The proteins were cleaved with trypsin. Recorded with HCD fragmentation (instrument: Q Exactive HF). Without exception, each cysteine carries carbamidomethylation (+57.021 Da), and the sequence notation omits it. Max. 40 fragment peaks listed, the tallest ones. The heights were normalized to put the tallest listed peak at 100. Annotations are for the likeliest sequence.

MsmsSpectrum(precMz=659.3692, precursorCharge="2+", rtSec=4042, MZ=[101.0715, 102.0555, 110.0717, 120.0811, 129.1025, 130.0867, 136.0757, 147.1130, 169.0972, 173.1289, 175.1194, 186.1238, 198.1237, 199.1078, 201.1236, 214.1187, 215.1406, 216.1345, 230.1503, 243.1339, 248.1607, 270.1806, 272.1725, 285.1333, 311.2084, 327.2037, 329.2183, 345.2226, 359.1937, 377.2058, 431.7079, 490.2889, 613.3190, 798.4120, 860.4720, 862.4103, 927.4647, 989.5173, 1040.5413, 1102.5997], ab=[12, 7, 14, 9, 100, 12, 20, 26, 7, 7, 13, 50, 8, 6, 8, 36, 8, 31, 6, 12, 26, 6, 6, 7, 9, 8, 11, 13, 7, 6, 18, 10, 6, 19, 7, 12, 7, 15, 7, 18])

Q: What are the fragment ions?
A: y1 (147.1130) | y2 (248.1607) | y3 (377.2058) | y4 (490.2889) | y7 (860.4720) | y8 (989.5173) | y9 (1102.5997) | b2 (216.1345) | b3 (329.2183) | y1-H2O (129.1025) | y1-NH3 (130.0867) | y2-H2O (230.1503) | y3-H2O (359.1937) | b2-H2O (198.1237) | b2-NH3 (199.1078) | b3-H2O (311.2084) | Q immonium (101.0715) | E immonium (102.0555)

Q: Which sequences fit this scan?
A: SKLEEQILETK
Est. probability: 99%